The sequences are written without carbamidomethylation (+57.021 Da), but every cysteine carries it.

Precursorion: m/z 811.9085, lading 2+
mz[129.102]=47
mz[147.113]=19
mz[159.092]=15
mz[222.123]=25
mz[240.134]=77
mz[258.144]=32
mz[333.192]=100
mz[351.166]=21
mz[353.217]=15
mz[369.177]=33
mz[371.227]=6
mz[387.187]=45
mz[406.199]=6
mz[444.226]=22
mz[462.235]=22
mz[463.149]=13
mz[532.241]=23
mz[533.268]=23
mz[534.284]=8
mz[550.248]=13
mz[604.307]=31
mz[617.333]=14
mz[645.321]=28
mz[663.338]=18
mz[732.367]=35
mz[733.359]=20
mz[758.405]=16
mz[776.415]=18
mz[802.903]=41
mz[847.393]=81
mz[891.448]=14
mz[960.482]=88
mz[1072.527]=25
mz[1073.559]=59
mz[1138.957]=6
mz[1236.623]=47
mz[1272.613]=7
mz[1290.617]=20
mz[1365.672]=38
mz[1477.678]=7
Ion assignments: y1 = 147.113 | y2 = 333.192 | y3 = 462.235 | y4 = 533.268 | y5 = 604.307 | y6 = 732.367 | y7 = 847.393 | y8 = 960.482 | y9 = 1073.559 | y10 = 1236.623 | y11 = 1365.672 | b2 = 258.144 | b3 = 387.187 | b4 = 550.248 | b5 = 663.338 | b6 = 776.415 | b7 = 891.448 | b11 = 1290.617 | y1-H2O = 129.102 | y3-H2O = 444.226 | b2-H2O = 240.134 | b3-H2O = 369.177 | b4-H2O = 532.241 | b5-H2O = 645.321 | b6-H2O = 758.405 | b9-H2O = 1072.527 | b11-H2O = 1272.613 | p-H2O++ = 802.903 | int. EYL = 406.199 | Imm-W = 159.092
Shortlist: {"EKEYLLN[+0.9840]QAAEWK": "95%"}
PTMs: deamidation on N7; Precursor mass error: +2.3 ppm; Matched intensity: 88%; Backbone bonds with an ion: 11 of 12; From protein: Beta-taxilin (TXLNB, Q8N3L3); Taxon: Homo sapiens; Neutral mass: 1621.802 Da; Order taken from the database: E1-K2

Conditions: The specimen is from Homo sapiens. Digestion protease: trypsin. Fragmentation used: HCD.